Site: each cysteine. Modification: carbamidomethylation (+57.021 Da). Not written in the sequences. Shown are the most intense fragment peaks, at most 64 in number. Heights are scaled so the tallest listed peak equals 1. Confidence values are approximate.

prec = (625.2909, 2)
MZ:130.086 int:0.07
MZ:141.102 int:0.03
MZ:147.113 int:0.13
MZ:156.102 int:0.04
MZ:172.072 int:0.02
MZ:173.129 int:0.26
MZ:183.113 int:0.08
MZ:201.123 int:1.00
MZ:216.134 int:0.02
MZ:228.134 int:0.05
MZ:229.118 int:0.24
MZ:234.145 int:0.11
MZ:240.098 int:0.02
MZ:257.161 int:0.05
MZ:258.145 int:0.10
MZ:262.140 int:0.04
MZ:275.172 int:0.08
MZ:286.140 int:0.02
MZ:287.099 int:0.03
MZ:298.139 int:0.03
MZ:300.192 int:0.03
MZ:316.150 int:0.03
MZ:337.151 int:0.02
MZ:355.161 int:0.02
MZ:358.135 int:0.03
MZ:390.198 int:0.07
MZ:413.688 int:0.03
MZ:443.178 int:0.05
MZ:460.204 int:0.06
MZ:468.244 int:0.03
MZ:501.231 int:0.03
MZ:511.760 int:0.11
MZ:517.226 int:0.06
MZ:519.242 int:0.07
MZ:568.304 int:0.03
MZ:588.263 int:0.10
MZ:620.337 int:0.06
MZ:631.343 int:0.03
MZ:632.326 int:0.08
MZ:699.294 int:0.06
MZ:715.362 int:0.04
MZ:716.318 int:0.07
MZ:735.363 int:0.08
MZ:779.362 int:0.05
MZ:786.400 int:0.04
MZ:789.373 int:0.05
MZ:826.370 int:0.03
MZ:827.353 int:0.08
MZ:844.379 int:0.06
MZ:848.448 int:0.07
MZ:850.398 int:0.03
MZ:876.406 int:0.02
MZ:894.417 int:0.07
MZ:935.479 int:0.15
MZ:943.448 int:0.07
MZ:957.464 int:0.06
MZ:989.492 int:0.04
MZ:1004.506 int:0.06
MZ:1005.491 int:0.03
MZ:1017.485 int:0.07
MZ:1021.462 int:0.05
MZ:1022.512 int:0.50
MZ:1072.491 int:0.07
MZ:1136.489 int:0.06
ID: IDGNAM[Oxidation]IQ[Deamidated]DQK (confidence 99%)
Modifications: oxidation on M6 and deamidation on Q8
Theoretical neutral mass: 1248.5656 Da
Intensity explained: 46%
Cleavages seen: 10 of 10
Protein match: Sodium/calcium exchanger regulatory protein 1 (C4N147)
Neutral mass: 1248.567 Da
Residues whose order the peaks leave open: none
Annotated peaks:
m/z 130.086: y1-NH3
m/z 147.113: y1
m/z 201.123: a2
m/z 229.118: b2
m/z 257.161: y2-H2O
m/z 258.145: a3
m/z 275.172: y2
m/z 286.140: b3
m/z 287.099: internal DGN
m/z 358.135: internal DGNA
m/z 390.198: y3
m/z 501.231: y4-H2O
m/z 519.242: y4
m/z 632.326: y5
m/z 715.362: y6-CH4SO
m/z 779.362: y6
m/z 786.400: y7-CH4SO
m/z 850.398: y7
m/z 957.464: y9-CH4SO
m/z 1021.462: y9
m/z 1072.491: y10-CH4SO
m/z 1136.489: y10

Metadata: Sample origin: Doryteuthis pealeii. Enzyme used for proteolysis: trypsin. The fragmentation method was HCD, and the measurements were made on Orbitrap Exploris 480.